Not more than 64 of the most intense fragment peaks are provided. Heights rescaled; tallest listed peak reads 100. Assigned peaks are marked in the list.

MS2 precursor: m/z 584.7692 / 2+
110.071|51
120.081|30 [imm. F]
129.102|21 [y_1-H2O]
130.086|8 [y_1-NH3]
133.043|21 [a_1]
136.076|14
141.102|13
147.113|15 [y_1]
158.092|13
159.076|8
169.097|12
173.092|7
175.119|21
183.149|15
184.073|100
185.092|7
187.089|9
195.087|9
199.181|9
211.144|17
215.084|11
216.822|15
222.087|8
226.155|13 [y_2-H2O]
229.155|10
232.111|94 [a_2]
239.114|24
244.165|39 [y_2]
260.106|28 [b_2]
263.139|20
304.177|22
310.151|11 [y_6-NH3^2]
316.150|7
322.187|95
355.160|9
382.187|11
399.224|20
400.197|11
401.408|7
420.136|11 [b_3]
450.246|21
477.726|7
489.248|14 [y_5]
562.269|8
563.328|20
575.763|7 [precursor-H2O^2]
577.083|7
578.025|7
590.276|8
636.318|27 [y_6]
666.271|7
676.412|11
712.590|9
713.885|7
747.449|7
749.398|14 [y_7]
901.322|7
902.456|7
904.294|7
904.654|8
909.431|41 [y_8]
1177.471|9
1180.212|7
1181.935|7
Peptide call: C[Carbamidomethyl]VC[Carbamidomethyl]LFGGMPK
Confidence: 99%
Elemental formula: C50H81N13O13S3
Intensity explained: 34%
Cleavages seen: 6 of 9
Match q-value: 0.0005
Source protein: RNA helicase (A0A0F7SV88)
Order not fixed by the main ion series: C1-V2, G6-M8

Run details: organism=Phaffia rhodozyma. Digestion enzyme: trypsin. For these measurements the instrument was Q Exactive HF-X and fragmentation was done by HCD.